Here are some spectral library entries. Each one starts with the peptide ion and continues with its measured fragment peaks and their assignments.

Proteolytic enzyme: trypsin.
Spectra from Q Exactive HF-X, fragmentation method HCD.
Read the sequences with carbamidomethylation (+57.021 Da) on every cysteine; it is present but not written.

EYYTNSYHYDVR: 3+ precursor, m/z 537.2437
* 962.4916 150
* 952.5454 74
* 939.4440 58 y7+
* 875.4594 131
* 831.5012 929
* 830.4744 292
* 829.3356 56
* 827.4394 57
* 813.4946 93
* 762.3746 140
* 715.4527 94
* 702.4598 674
* 689.3473 96 y5+
* 674.3057 77
* 633.3297 128
* 601.4110 211
* 577.7729 122 y9++
* 552.2873 76 y4+
* 528.8105 305
* 528.3000 165
* 527.2467 65 y8++
* 519.7974 63
* 488.3291 205
* 487.3292 50
* 484.7809 175
* 480.3021 246
* 479.7892 111
* 471.2923 57
* 422.1942 98
* 373.1761 211
* 358.1737 51
* 355.1645 145
* 345.1778 70 y5++
* 288.2068 50
* 286.1420 55
* 274.1906 505 y2+
* 265.1216 242 a2+
* 258.1481 71
* 247.1109 262
* 246.1844 110
* 244.1325 248
* 243.1463 56
* 240.1371 91
* 237.1262 140
* 227.1052 72
* 226.1216 486
* 217.1396 108
* 209.0948 315
* 204.1369 54
* 201.1262 124
* 200.1419 54
* 198.1261 105
* 192.1034 88
* 186.0895 107
* 184.1104 106
* 175.1214 294 y1+
* 173.1308 141
* 169.0630 54
* 147.1148 257
* 136.0775 918 imm(Y)
* 130.0880 127
* 129.1040 999
* 120.0826 112
* 110.0730 125 imm(H)
Assignment confidence: 0.99